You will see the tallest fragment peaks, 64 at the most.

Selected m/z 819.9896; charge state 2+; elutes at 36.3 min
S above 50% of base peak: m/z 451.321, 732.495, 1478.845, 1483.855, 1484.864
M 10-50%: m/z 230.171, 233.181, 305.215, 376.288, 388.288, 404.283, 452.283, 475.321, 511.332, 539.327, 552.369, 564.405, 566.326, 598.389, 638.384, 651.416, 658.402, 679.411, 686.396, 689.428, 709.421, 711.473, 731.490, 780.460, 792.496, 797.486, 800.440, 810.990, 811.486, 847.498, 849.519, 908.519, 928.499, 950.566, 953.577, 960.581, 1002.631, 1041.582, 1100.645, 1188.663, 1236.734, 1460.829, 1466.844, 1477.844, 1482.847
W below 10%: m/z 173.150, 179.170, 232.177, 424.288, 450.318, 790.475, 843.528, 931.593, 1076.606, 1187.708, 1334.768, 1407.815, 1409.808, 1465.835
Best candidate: [TMTpro]-FNILGTHTK[TMTpro]
Probability correct: 90%
Next best: -
Elemental formula: C63[13C]14H125N15[15N]4O19 | Theoretical neutral mass: 1637.9750 Da | Matched intensity: 32% | Bonds covered: 8 of 8 | From protein: Signal transducer and activator of transcription 1-alpha/beta (STAT1, P42224) | Position in protein: 380-388 | Taxon: Homo sapiens | Observed mass: 1637.965 Da
Peak assignments: y1 at 451.32, y2 at 552.37, y3 at 689.43, y4 at 790.48, y5 at 847.50, y6 at 960.58, y8 at 1187.71, b1 at 452.28, b2 at 566.33, b3 at 679.41, b4 at 792.50, b5 at 849.52, b6 at 950.57, b8 at 1188.66, a1 at 424.29, a3 at 651.42, prec-H2O++ at 810.99, prec-NH3++ at 811.49, intact tag at 305.22

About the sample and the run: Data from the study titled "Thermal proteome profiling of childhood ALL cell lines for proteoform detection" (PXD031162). Sample origin: Homo sapiens. Conditions of this sample: material: cells; health: childhood B cell precursor acute lymphoblastic leukemia; extract: soluble protein after heat treatment; fraction: 56. Cleavage enzyme: trypsin. Instrument: Q Exactive HF; fragmentation: HCD.